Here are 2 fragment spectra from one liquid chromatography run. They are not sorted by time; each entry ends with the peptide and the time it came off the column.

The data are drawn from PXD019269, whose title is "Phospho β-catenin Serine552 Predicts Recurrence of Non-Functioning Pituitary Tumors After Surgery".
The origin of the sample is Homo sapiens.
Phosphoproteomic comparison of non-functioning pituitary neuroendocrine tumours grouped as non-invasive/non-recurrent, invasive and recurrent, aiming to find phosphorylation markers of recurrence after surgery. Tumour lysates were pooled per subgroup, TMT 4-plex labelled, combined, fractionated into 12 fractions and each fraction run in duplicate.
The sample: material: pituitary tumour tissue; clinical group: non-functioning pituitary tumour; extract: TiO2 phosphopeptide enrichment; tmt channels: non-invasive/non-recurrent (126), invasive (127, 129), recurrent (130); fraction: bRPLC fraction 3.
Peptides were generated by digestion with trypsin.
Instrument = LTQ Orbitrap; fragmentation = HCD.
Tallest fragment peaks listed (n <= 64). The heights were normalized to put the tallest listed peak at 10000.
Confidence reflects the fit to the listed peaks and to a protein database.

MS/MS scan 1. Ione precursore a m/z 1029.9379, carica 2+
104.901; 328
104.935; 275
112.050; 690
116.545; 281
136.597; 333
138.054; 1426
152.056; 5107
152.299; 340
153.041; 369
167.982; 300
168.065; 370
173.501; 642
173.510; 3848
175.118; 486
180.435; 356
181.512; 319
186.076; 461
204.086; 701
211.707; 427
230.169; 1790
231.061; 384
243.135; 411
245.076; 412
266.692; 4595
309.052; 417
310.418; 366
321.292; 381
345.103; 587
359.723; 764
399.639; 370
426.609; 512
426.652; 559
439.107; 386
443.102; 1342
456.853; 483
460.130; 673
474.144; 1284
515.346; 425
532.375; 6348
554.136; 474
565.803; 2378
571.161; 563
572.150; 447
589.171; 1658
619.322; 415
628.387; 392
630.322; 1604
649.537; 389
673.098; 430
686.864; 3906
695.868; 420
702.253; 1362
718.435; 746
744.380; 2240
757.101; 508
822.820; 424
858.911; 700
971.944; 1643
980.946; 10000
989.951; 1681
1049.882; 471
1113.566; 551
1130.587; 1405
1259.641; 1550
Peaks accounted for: y(1) = 175.118; whole tag = 230.169; internal DD = 231.061; internal IE = 243.135; b(2) = 245.076; internal DND = 345.103; internal DNDD = 460.130; b(4) = 474.144; y(2)-NH3 = 515.346; y(2) = 532.375; y(8)-H3PO4++ = 565.803; b(5)-H2O = 571.161; b(5)-NH3 = 572.150; b(5) = 589.171; y(9)-H3PO4++ = 630.322; y(10)-H3PO4++ = 686.864; b(6) = 702.253; y(4) = 718.435; y(11)-H3PO4++ = 744.380; y(13)-H3PO4++ = 858.911; prec-H3PO4++ = 980.946; y(8)-H3PO4 = 1130.587; y(9)-H3PO4 = 1259.641
Possible sequences:
1. [Acetyl]-SDNDDIEVES[Phospho]DADK[TMT6plex]R, probability 99%
tR = 29.5 min

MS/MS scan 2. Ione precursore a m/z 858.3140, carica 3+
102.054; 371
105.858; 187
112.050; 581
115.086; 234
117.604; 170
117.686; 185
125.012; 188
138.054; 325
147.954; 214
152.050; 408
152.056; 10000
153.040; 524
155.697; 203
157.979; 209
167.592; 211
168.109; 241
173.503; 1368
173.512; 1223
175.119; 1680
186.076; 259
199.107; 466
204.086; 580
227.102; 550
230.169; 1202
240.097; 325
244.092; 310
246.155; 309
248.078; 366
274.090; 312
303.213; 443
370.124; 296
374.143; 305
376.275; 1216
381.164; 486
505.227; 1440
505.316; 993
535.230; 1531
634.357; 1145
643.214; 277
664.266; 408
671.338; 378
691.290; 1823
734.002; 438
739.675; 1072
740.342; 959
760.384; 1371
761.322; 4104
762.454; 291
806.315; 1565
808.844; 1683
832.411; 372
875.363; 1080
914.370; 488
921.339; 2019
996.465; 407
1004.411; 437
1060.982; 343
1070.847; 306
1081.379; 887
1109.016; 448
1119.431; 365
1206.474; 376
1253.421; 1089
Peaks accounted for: immonium E = 102.054; y(1) = 175.119; whole tag = 230.169; y(2) = 246.155; y(6)++ = 381.164; b(2) = 505.227; y(4) = 535.230; y(5) = 664.266; b(4) = 691.290; y(6) = 761.322; b(5) = 806.315; y(7) = 875.363; b(6) = 921.339; y(8) = 1004.411; b(7) = 1081.379; y(9) = 1119.431; y(10) = 1206.474; b(9) = 1253.421
Possible sequences:
1. [TMT6plex]-C[Carbamidomethyl]DGEDDC[Carbamidomethyl]GDNSDENPEEC[Carbamidomethyl]AR, probability 99%
tR = 19.8 min